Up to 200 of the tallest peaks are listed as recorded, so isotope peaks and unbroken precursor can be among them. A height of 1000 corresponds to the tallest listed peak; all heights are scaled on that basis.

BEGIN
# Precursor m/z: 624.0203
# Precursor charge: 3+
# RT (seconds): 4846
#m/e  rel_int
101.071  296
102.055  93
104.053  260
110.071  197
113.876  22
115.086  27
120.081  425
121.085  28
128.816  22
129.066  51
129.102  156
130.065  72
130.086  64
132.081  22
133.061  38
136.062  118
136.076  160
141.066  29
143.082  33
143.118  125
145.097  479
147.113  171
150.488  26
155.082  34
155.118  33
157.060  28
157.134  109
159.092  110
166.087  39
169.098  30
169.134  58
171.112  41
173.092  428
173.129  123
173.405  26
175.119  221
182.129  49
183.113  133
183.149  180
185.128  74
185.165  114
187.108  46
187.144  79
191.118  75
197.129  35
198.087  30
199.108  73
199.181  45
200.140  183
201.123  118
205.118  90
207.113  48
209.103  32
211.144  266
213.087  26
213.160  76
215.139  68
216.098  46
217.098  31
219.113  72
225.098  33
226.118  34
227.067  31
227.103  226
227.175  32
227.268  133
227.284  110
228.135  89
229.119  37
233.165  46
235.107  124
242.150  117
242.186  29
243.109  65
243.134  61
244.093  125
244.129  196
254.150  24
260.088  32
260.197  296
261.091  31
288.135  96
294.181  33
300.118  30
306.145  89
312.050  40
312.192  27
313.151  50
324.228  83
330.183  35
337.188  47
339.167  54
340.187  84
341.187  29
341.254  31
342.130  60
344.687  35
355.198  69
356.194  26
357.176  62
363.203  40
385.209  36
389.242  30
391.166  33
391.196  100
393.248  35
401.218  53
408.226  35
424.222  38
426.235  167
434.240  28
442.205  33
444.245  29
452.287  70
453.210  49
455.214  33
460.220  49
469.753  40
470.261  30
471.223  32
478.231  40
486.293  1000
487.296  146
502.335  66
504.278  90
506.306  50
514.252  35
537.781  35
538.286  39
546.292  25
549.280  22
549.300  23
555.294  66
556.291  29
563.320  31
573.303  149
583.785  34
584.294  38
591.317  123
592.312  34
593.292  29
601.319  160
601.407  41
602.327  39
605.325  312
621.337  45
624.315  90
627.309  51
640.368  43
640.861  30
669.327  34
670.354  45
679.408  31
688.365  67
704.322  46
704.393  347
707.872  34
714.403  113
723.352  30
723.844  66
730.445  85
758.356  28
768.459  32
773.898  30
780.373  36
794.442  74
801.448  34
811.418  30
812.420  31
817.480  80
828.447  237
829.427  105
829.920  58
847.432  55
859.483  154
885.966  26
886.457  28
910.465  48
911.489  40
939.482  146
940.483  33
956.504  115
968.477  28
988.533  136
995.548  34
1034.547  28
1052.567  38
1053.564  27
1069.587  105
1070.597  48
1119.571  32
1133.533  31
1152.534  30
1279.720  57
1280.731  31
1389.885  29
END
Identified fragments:
| m/z | ion |
|---|---|
| 147.113 | y1 |
| 260.197 | y2 |
| 389.242 | y3 |
| 486.293 | y4 |
| 601.319 | y5 |
| 714.403 | y6 |
| 828.447 | y7 |
| 956.504 | y8 |
| 1069.587 | y9 |
| 1279.720 | y11 |
| 640.368 | y11^2 |
| 173.092 | b2 |
| 244.129 | b3 |
| 391.196 | b4 |
| 478.231 | b5 |
| 591.317 | b6 |
| 688.365 | b7 |
| 801.448 | b8 |
| 129.102 | y1-H2O |
| 130.086 | y1-NH3 |
| 242.186 | y2-H2O |
| 584.294 | y5-NH3 |
| 811.418 | y7-NH3 |
| 939.482 | y8-NH3 |
| 469.753 | y8-H2O^2 |
| 1052.567 | y9-NH3 |
| 155.082 | b2-H2O |
| 226.118 | b3-H2O |
| 460.220 | b5-H2O |
| 573.303 | b6-H2O |
| 670.354 | b7-H2O |
| 145.097 | a2 |
| 363.203 | a4 |
| 563.320 | a6 |
| 288.135 | int(AFS-H2O) |
| 306.145 | int(AFS) |
| 324.228 | int(LPL) |
| 340.187 | int(PEL) |
| 342.130 | int(DPE) |
| 356.194 | int(LQN) |
| 452.287 | int(PLLQ) |
| 455.214 | int(LDPE) |
| 471.223 | int(QNLD) |
| 101.071 | immonium Q |
| 102.055 | immonium E |
| 120.081 | immonium F |
| 121.085 | immonium F iso1 |
| 341.187 | int(PEL) iso1 |
| 487.296 | y4 iso1 |
| 602.327 | y5 iso1 |
| 812.420 | y7-NH3 iso1 |
| 940.483 | y8-NH3 iso1 |
| 1053.564 | y9-NH3 iso1 |
| 1070.597 | y9 iso1 |
| 1280.731 | y11 iso1 |
Plausible peptides:
  TAAFSLPLLQNLDPELK, 90%
Modified residues: none
Monoisotopic mass: 1869.0248 Da
Error: +7.6 ppm
Matched intensity: 41%
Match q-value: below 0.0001
Order not shown by the fragments: T1-A2

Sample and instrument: Enzyme used for proteolysis: trypsin. Fragmentation method: HCD.